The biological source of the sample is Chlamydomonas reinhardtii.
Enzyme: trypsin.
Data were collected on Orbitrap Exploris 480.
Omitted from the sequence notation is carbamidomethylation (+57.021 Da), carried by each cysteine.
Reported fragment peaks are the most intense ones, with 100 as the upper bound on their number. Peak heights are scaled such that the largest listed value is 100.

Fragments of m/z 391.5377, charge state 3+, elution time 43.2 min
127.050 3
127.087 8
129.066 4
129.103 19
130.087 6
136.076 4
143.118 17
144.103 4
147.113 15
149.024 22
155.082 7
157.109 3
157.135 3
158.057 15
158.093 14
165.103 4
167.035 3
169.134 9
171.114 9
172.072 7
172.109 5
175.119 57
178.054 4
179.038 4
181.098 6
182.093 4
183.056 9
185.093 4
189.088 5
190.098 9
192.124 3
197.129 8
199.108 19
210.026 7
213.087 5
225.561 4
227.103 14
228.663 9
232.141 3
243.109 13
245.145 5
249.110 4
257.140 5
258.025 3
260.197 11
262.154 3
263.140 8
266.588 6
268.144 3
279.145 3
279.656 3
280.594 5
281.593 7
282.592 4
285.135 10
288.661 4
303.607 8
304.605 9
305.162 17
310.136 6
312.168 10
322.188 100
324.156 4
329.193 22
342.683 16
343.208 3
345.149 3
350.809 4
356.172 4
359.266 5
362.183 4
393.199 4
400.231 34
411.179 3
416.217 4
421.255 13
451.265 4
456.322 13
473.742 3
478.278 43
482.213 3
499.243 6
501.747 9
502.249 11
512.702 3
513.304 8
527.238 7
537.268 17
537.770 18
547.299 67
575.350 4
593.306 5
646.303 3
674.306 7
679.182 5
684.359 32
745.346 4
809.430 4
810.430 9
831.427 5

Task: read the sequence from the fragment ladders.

Neutral precursor mass: 1171.591 Da, from m/z 391.5377 at charge 3+.

y ladder, starting at 19.018 for water plus a proton, read from the C-terminus:
y1 175.119: +156.101 = R
y2 232.141: +57.022 = G
y3 329.193: +97.052 = P
y4 400.231: +71.038 = A
y5 547.299: +147.068 = F
y6 684.359: +137.060 = H
y7 831.427: +147.068 = F
From: last y ion; to: whole peptide (MH+); difference: 341.17 = a gap, left open

Combined: [341.17 Da]FHFAPGR. These steps give only the mass of each gap.

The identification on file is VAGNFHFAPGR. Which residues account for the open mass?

Gap 341.17 -> VAGN (341.170)
The peptide's calculated mass is 1171.589 Da.

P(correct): 0.99
Identified fragments: 175.119 y1 | 232.141 y2 | 329.193 y3 | 165.103 y3++ | 400.231 y4 | 547.299 y5 | 684.359 y6 | 342.683 y6++ | 831.427 y7 | 416.217 y7++ | 501.747 y9++ | 537.268 y10++ | 171.114 b2 | 157.109 y1-H2O | 158.093 y1-NH3 | 312.168 y3-NH3 | 143.118 a2 | 243.109 internal AGN | 356.172 internal HFA | 502.249 y9++ iso1 | 537.770 y10++ iso1